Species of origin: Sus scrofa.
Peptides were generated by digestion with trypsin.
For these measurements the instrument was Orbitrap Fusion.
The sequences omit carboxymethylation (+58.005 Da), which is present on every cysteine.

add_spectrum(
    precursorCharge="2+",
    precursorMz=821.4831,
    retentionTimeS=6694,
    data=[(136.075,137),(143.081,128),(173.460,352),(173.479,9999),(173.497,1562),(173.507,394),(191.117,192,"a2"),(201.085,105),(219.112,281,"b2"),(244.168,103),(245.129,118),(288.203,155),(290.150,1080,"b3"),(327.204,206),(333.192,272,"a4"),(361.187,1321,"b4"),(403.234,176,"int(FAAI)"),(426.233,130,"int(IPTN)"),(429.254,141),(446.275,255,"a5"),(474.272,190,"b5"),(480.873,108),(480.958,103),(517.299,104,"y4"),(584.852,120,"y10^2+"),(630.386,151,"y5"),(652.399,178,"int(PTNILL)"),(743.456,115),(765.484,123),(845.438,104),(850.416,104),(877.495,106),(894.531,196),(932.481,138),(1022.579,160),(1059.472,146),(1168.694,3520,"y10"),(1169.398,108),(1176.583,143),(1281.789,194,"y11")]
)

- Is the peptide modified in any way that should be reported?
  No, there is none to report.

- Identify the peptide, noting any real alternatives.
  AFAAIPTNILLLEQK (0.99)

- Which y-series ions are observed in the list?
  y4, y5, y10 and y11.

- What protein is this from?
  Muscular LMNA interacting protein (MLIP, I3LDI0), residues 746 to 760; it is shared, with other genes numbering 6.